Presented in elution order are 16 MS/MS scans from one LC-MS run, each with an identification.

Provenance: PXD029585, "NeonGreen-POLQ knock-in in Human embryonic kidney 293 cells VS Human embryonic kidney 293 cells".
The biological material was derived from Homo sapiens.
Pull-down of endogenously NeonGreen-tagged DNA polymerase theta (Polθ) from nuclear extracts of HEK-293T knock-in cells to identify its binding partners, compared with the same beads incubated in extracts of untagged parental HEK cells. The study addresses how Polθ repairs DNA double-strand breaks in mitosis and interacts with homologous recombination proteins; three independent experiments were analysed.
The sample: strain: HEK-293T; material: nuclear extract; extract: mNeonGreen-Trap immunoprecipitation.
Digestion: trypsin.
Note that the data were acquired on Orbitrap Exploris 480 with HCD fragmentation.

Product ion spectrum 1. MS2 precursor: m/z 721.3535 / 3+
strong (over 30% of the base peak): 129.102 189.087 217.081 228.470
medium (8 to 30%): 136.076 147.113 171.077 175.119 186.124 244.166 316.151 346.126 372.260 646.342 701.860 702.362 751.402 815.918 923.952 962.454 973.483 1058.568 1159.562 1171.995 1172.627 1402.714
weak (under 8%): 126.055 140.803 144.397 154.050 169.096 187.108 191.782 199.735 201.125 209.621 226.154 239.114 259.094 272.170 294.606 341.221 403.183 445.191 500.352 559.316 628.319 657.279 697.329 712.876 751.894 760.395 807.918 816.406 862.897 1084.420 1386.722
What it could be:
1. SEVSEEVTENGTEEAAKKPK	0.99
Mods: none | Explained intensity: 63% | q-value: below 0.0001 | Stretches of unproven order: S1-E2, T8-E9, G11-A16
Peaks accounted for: y1-H2O 129.102 | y1 147.113 | VS-H2O internal 169.096 | VS internal 187.108 | a2 189.087 | VT internal 201.125 | b2 217.081 | y2-H2O 226.154 | y2 244.166 | EE internal 259.094 | b3 316.151 | SEE internal 346.126 | y3 372.260 | b4 403.183 | EVSE internal 445.191 | y4 500.352 | y13++ 701.860 | y13++ iso1 702.362 | y14++ 751.402 | y15++ 815.918 | y17++ 923.952 | y18++ 973.483 | y10 1058.568 | y11 1172.627 | y13 1402.714

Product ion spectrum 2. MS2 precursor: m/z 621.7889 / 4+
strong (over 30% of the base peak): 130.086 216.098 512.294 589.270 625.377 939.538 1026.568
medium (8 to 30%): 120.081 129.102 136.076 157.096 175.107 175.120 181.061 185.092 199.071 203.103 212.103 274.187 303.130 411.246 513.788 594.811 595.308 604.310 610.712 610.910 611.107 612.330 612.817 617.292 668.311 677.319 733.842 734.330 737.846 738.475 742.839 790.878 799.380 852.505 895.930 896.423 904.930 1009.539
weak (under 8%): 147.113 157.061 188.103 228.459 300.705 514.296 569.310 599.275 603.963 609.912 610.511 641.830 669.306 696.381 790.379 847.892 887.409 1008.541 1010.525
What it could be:
1. TTSSANNPNLMYQDECDRRLR	0.90
Mods: none | Explained intensity: 23% | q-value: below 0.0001 | Stretches of unproven order: S3-N7, P8-N9, Y12-D17, R18-L20
Peaks accounted for: immonium Y 136.076 | a2 175.107 | y1 175.120 | b2-H2O 185.092 | b2 203.103 | y4++ 300.705 | precursor-H2O++++ 617.292 | y10-H2O++ 668.311 | y10++ 677.319 | y11-NH3++ 734.330 | y11++ 742.839 | y12-H2O++ 790.379 | y12-H2O++ iso1 790.878 | y12++ 799.380 | y13-NH3++ 847.892 | y14-H2O++ 895.930 | y14-NH3++ 896.423 | y14++ 904.930

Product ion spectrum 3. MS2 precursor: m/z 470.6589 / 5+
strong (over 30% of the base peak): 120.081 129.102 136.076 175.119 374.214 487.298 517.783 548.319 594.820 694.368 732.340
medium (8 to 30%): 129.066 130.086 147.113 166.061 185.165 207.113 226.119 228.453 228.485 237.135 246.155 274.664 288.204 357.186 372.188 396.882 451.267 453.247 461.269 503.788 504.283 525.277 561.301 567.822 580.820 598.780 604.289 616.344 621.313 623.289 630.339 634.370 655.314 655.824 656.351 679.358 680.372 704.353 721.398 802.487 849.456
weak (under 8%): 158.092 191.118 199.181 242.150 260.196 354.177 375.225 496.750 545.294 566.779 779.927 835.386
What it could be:
1. RRQHLGATGGPGAQLGASFLQAR	0.99
Mods: none | Explained intensity: 46% | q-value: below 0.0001 | Stretches of unproven order: R1-G10, P11-G12, G16-A17
Peaks accounted for: immonium F 120.081 | GA internal 129.066 | y1-NH3 158.092 | y1 175.119 | PGA internal 226.119 | QL internal 242.150 | y2 246.155 | PGAQ internal 354.177 | y3-NH3 357.186 | y3 374.214 | b12+++ 396.882 | y4 487.298 | b10++ 517.783 | b4-NH3 561.301 | b12++ 594.820 | b13++ 630.339 | y5 634.370 | b14++ 694.368 | y6 721.398 | y8 849.456

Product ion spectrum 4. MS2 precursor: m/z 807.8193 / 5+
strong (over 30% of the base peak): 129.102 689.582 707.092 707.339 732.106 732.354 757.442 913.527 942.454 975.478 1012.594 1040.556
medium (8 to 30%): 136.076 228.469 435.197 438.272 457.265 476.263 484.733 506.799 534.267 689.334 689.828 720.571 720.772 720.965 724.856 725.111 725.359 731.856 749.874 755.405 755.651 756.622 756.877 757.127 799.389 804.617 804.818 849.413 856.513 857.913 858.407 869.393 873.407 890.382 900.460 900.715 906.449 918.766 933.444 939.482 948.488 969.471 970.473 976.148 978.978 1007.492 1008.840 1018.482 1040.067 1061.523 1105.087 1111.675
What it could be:
1. KMQQENMKPQEQLTLEPYERDHAVVVGVYRPPPK	0.90
Mods: none | Explained intensity: 41% | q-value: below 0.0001 | Stretches of unproven order: K1-M7, P9-T14, L15-E16, P17-H22, Y29-R30, P31-K34
Peaks accounted for: y1-H2O 129.102 | immonium Y 136.076 | y4 438.272 | y8++ 457.265 | GVYR internal 476.263 | y9++ 506.799 | y6 757.442 | b14-NH3++ 849.413 | y7 856.513 | b14++ 857.913 | b7 890.382 | y8 913.527 | b22+++ 918.766 | b23+++ 942.454 | b16-NH3++ 970.473 | b24+++ 975.478 | b16++ 978.978 | y9 1012.594 | b8 1018.482 | y18++ 1040.067 | y10 1111.675

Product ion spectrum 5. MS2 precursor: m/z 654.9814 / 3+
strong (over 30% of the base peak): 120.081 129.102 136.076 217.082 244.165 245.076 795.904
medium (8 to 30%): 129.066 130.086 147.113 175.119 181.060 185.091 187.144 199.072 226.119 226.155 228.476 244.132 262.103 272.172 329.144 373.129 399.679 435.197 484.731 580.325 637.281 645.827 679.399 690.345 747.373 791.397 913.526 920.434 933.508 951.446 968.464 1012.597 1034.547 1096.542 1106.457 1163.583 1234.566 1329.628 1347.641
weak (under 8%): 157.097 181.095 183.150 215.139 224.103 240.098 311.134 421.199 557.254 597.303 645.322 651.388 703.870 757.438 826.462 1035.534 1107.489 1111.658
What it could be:
1. DEQPSGSVETGFEDKIPK	0.99
Mods: none | Explained intensity: 52% | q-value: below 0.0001 | Stretches of unproven order: D1-E2, G6-V8, G11-I16
Peaks accounted for: immonium F 120.081 | y1-H2O 129.102 | y1-NH3 130.086 | y1 147.113 | PS-CO internal 157.097 | PS internal 185.091 | a2 217.082 | QP internal 226.119 | y2-H2O 226.155 | y2 244.165 | b2 245.076 | PSGS internal 329.144 | b3 373.129 | PSGSVE internal 557.254 | y13++ 703.870 | y14++ 747.373 | y15++ 795.904 | y8 933.508 | y9 1034.547 | y10 1163.583

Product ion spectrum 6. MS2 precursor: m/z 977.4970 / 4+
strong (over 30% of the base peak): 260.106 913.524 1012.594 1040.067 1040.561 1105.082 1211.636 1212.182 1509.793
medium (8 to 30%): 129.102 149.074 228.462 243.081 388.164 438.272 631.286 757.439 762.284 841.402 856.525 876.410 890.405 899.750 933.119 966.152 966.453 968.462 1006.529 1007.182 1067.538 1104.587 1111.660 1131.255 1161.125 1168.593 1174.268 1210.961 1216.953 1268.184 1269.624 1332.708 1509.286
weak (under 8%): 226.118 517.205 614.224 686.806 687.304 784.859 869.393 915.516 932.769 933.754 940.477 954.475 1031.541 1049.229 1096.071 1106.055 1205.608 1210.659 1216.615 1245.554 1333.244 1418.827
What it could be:
1. MQQENMKPQEQLTLEPYERDHAVVVGVYRPPPK	0.99
Mods: none | Explained intensity: 71% | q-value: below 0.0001 | Stretches of unproven order: M1-Q2, N5-M6, P8-Q11, P16-D20, H21-A22, G26-V27, Y28-R29, P30-K33
Peaks accounted for: y1-H2O 129.102 | PQ internal 226.118 | b2-NH3 243.081 | b2 260.106 | b3 388.164 | y4 438.272 | b4 517.205 | b5-NH3 614.224 | b11++ 686.806 | b11++ iso1 687.304 | y6 757.439 | b6 762.284 | b13-H2O++ 784.859 | b14-H2O++ 841.402 | b22+++ 899.750 | y8 913.524 | b23+++ 932.769 | y26+++ 1006.529 | y9 1012.594 | y18-NH3++ 1031.541 | y18++ 1040.067 | y18++ iso1 1040.561 | y27+++ 1049.229 | y19-NH3++ 1096.071 | y19++ 1104.587 | y19++ iso1 1105.082 | y10 1111.660 | y20++ 1161.125 | y21++ 1211.636 | y31+++ 1216.615 | y31+++ iso1 1216.953 | y22++ 1268.184 | y13 1418.827 | y26++ 1509.286 | y26++ iso1 1509.793

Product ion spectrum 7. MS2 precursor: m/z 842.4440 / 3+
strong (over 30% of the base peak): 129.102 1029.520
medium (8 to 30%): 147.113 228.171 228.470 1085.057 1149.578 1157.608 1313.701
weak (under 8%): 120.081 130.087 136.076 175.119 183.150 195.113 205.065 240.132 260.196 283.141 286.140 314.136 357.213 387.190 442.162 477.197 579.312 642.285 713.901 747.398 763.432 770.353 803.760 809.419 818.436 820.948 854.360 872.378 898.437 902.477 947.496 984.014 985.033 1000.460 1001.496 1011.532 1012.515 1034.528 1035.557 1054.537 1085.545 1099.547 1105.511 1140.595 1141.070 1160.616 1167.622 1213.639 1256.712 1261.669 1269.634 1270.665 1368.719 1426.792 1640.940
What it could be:
1. VKETTYYDVLGVKPNATQEELK	0.99
Mods: none | Explained intensity: 76% | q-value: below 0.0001 | Stretches of unproven order: P14-N15, T17-E20
Peaks accounted for: y1-H2O 129.102 | y1-NH3 130.087 | immonium Y 136.076 | y1 147.113 | b2 228.171 | y2 260.196 | PNA internal 283.141 | b3 357.213 | YYD internal 442.162 | y10++ 579.312 | y13++ 713.901 | y6 747.398 | y14++ 763.432 | y21+++ 809.419 | y7 818.436 | y15++ 820.948 | y16++ 902.477 | y17++ 984.014 | b8 1000.460 | y9 1029.520 | y18++ 1034.528 | y19++ 1085.057 | y10-NH3 1140.595 | y20-NH3++ 1141.070 | y20++ 1149.578 | y10 1157.608 | y21++ 1213.639 | b11 1269.634 | y12 1313.701 | b12 1368.719 | y13 1426.792

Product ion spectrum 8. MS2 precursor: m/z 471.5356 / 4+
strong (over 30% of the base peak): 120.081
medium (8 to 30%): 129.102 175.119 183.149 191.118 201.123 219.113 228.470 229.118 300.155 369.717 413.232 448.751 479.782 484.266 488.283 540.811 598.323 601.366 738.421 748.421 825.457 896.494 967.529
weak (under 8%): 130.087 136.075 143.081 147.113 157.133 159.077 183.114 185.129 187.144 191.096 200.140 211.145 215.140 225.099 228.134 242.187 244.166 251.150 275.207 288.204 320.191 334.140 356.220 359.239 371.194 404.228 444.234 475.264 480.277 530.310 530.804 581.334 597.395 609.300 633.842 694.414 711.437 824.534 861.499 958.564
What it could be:
1. LKEIINITPLGSSELKK	0.90
Mods: none | Explained intensity: 14% | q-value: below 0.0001 | Stretches of unproven order: L1-K2, E3-I5, G11-L15
Peaks accounted for: y1-H2O 129.102 | y1-NH3 130.087 | y1 147.113 | b2 242.187 | y2 275.207 | y9+++ 320.191 | b6++ 356.220 | y9++ 479.782 | y10++ 530.310 | b5 597.395 | b6-NH3 694.414 | b6 711.437 | y7 748.421 | b7 824.534 | y8 861.499 | y9 958.564

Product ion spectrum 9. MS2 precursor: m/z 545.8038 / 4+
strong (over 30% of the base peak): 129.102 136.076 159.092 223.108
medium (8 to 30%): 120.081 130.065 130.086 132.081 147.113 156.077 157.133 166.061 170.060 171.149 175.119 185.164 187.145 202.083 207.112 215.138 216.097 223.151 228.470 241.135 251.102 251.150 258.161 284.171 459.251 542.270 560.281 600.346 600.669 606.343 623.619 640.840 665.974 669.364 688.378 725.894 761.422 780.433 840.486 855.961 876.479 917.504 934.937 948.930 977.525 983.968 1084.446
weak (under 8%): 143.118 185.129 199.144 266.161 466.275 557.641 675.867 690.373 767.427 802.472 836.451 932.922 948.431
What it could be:
1. SYIHIRPGQLDVLKEFHK	0.99
Mods: none | Explained intensity: 39% | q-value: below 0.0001 | Stretches of unproven order: S1-Y2, I5-D11, E15-F16
Peaks accounted for: immonium F 120.081 | y1-H2O 129.102 | y1-NH3 130.086 | immonium Y 136.076 | y1 147.113 | a2 223.108 | b2 251.102 | y2-H2O 266.161 | y2 284.171 | y4-H2O 542.270 | y4 560.281 | y15+++ 606.343 | b11++ 640.840 | y5 688.378 | b12++ 690.373 | y14++ 840.486

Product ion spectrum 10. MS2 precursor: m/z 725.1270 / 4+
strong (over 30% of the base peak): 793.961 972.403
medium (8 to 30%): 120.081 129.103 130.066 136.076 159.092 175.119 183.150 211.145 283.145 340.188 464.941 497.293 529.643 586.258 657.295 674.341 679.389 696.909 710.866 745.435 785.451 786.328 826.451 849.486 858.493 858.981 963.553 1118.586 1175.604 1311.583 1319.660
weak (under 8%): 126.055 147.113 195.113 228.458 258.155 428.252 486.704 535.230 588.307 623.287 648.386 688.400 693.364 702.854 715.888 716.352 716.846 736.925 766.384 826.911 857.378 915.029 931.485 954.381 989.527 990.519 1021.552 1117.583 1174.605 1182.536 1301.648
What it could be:
1. REGAGDAEADPLEPPPPQQQLGLSLRR	0.90
Mods: none | Explained intensity: 60% | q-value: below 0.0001 | Stretches of unproven order: R1-D6, E8-A9, P17-R26
Peaks accounted for: y1 175.119 | PL-CO internal 183.150 | PP internal 195.113 | PL internal 211.145 | a2 258.155 | PLE internal 340.188 | y12+++ 464.941 | b10++ 486.704 | y13+++ 497.293 | y14+++ 529.643 | b11++ 535.230 | b6 586.258 | y11++ 648.386 | b7 657.295 | y12-NH3++ 688.400 | y12++ 696.909 | y13-NH3++ 736.925 | y13++ 745.435 | y14-NH3++ 785.451 | y14++ 793.961 | y15-H2O++ 849.486 | b9 857.378 | y15++ 858.493 | y16++ 915.029 | y17++ 963.553 | b10 972.403 | b12 1182.536 | b13 1311.583

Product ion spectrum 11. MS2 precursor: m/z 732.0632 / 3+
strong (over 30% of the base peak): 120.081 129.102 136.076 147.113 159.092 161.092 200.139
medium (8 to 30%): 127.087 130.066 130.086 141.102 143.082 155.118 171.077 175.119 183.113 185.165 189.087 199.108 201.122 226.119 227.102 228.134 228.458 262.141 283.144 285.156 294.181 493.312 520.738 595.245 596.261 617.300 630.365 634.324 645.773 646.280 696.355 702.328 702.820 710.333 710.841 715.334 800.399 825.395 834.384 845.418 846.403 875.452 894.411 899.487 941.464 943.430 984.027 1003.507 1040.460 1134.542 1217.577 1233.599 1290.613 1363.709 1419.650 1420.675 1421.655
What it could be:
1. NIGLGFKTPKEAIEGTYIDK	0.90
Mods: none | Explained intensity: 38% | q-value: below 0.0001 | Stretches of unproven order: N1-I2, L4-T8, P9-I13, G15-I18
Peaks accounted for: immonium F 120.081 | y1-H2O 129.102 | y1-NH3 130.086 | immonium Y 136.076 | y1 147.113 | a2 200.139 | b2 228.134 | y2 262.141 | b3 285.156 | y6 696.355 | y7 825.395 | y18++ 984.027 | y12 1363.709

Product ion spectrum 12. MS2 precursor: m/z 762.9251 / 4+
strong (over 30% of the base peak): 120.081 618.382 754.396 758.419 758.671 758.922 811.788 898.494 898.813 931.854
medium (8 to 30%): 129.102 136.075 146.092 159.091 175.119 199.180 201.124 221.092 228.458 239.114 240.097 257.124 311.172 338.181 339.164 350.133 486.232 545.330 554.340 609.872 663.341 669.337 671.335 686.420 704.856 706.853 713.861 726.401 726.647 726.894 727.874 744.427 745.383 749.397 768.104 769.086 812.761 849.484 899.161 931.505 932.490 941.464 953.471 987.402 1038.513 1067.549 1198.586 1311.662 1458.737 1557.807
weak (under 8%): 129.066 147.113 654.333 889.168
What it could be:
1. QQVFIMAATNRPDIIDPAILRPGRLDK	0.90
Mods: none | Explained intensity: 46% | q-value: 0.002 | Stretches of unproven order: A8-D16, P17-D26
Peaks accounted for: immonium F 120.081 | y1-H2O 129.102 | y1 147.113 | b2-H2O 239.114 | b2-NH3 240.097 | b2 257.124 | b3-H2O 338.181 | b3-NH3 339.164 | b4-NH3 486.232 | y11-NH3++ 609.872 | y11++ 618.382 | y20+++ 744.427 | precursor-H2O++++ 758.419 | precursor-NH3++++ 758.671 | precursor-NH3++++ iso1 758.922 | y21+++ 768.104 | y22+++ 811.788 | y23+++ 849.484 | y24+++ 898.494

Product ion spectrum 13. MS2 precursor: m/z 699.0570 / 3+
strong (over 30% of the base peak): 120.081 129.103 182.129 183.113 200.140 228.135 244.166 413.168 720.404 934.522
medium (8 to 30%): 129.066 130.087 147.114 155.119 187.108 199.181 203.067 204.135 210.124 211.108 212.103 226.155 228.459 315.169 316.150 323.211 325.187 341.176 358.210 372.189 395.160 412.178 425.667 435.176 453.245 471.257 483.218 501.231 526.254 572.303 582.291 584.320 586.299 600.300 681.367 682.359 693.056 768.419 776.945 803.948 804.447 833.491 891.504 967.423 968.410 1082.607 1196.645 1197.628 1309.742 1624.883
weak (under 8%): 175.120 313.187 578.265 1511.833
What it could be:
1. QVSDLISVLREANQAINPK	0.99
Mods: none | Explained intensity: 55% | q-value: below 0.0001 | Stretches of unproven order: Q1-V2, S7-A15
Peaks accounted for: y1-H2O 129.103 | y1-NH3 130.087 | y1 147.114 | VS internal 187.108 | a2 200.140 | SD internal 203.067 | b2-H2O 210.124 | b2-NH3 211.108 | NP internal 212.103 | y2-H2O 226.155 | b2 228.135 | y2 244.166 | QAI internal 313.187 | b3 315.169 | SDL internal 316.150 | INP internal 325.187 | y3 358.210 | b4-H2O 412.178 | b4-NH3 413.168 | b5-NH3 526.254 | precursor-H2O+++ 693.056 | y13++ 720.404 | b14-H2O++ 768.419 | y14++ 776.945 | b15-H2O++ 803.948 | b15-H2O++ iso1 804.447 | y15++ 833.491 | y17++ 934.522 | b15 1624.883

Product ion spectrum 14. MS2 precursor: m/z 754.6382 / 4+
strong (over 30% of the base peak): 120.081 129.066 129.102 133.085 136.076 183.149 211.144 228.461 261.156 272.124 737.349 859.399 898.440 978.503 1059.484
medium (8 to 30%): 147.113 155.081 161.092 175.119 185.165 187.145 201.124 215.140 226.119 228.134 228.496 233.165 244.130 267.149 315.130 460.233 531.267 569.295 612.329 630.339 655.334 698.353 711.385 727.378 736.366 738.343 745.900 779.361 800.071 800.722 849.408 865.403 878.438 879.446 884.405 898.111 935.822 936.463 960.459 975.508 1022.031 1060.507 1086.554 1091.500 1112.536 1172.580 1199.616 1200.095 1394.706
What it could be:
1. LPIFFFGTHETAFLGPKDIFPYSENK	0.90
Mods: none | Explained intensity: 44% | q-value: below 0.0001 | Stretches of unproven order: L1-P2, F6-T8, E10-L14, G15-K17, D18-I19, P21-E24
Peaks accounted for: immonium F 120.081 | y1-H2O 129.102 | immonium Y 136.076 | y1 147.113 | a2 183.149 | b2 211.144 | y2-NH3 244.130 | y2 261.156 | y18+++ 698.353 | b19+++ 711.385 | y6 737.349 | y21+++ 800.071 | b16-H2O++ 879.446 | y7 884.405 | y23+++ 898.111 | y23+++ iso1 898.440 | y17++ 978.503 | y9 1112.536 | y12 1394.706

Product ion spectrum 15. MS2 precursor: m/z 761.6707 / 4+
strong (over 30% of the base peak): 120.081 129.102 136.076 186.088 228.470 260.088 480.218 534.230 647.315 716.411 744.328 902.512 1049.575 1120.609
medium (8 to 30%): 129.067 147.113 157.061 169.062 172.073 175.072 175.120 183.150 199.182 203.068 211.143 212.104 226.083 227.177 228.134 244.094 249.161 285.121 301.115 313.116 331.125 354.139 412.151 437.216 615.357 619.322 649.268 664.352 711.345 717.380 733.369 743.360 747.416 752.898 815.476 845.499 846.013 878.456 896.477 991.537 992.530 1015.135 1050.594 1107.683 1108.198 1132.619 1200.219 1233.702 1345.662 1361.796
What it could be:
1. SDGAEGQGQGQLLIKTVKLAFSVTNNVIR	0.99
Mods: none | Explained intensity: 34% | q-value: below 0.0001 | Stretches of unproven order: S1-D2, E5-Q7, G8-Q9, G10-Q11, K15-V17, N25-I28
Peaks accounted for: immonium F 120.081 | a2 175.072 | y1 175.120 | b2 203.068 | DGA internal 244.094 | b3 260.088 | b4-H2O 313.116 | b4 331.125 | y5 615.357 | y6 716.411 | b15-NH3++ 733.369 | y7 815.476 | y15++ 845.499 | y8 902.512 | y18++ 1015.135 | y9 1049.575 | y20++ 1107.683 | y10 1120.609 | y22++ 1200.219 | y11 1233.702 | y12 1361.796

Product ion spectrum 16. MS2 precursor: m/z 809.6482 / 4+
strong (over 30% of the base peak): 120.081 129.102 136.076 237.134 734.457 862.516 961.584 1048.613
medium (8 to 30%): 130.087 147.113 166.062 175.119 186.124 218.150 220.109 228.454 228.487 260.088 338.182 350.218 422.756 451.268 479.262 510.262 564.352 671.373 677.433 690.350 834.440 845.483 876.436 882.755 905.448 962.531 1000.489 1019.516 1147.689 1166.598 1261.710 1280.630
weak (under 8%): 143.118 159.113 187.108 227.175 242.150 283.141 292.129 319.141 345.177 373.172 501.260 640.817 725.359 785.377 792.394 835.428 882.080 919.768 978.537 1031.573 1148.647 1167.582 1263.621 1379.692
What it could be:
1. VHIEIGPDGRVTGEADVEFATHEDAVAAMAK	0.90
Mods: none | Explained intensity: 23% | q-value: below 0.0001 | Stretches of unproven order: V1-H2, G6-H22, E23-A25, V26-M29
Peaks accounted for: immonium F 120.081 | y1-H2O 129.102 | y1-NH3 130.087 | y1 147.113 | y2 218.150 | b2 237.134 | b3 350.218 | b4 479.262 | y26+++ 882.080 | b25+++ 882.755 | y9 905.448 | y27+++ 919.768 | y29+++ 1000.489
Apparently also in the isolation window: SDGIKGLYQGFNVSVQGIIIYR, 3+, precursor 809.77. Ions: y1 175.119 | b3 260.088 | y2 338.182 | b4 373.172 | y3 451.268 | y4 564.352 | b7 671.373 | y5 677.433 | y6 734.457 | b8 834.440 | y7 862.516 | y8 961.584 | b10 1019.516 | y9 1048.613 | y10 1147.689 | b12 1280.630 | b13 1379.692